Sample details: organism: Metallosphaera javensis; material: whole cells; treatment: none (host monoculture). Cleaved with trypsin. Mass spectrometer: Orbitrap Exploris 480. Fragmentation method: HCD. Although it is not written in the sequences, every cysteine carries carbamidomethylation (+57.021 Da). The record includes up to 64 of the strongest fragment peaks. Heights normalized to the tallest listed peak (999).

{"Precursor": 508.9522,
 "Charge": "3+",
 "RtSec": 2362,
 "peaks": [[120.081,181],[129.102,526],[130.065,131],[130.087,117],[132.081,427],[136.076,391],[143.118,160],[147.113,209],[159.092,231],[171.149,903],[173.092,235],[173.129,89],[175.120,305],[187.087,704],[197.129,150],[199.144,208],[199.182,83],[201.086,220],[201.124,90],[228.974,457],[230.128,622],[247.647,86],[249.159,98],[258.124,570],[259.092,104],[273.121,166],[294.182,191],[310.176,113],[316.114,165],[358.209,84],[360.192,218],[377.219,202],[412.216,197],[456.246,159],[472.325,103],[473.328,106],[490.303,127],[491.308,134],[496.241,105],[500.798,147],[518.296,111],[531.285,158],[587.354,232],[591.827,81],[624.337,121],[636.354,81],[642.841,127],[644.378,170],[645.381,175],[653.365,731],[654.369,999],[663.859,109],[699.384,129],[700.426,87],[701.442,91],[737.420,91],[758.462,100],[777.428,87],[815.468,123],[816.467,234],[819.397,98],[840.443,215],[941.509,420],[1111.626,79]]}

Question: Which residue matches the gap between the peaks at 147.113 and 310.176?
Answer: That is a gap of 163.063, so it matches tyrosine (Y) (residue mass 163.063).

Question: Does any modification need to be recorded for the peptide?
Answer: No, none to report.

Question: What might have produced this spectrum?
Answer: VVGSAGIGFIKGEYK, probability 0.99

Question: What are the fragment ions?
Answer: y1 at 147.113; y2 at 310.176; y4 at 496.241; y5 at 624.337; y6 at 737.420; y8 at 941.509; y10 at 1111.626; y11^2 at 591.827; y13^2 at 663.859; b2 at 199.144; y1-18 at 129.102; y1-17 at 130.087; a2 at 171.149; internal-GSAG at 273.121; immonium F at 120.081; immonium Y at 136.076

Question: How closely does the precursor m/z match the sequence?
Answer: A theoretical m/z of 508.9522 puts the error at 0.0 ppm.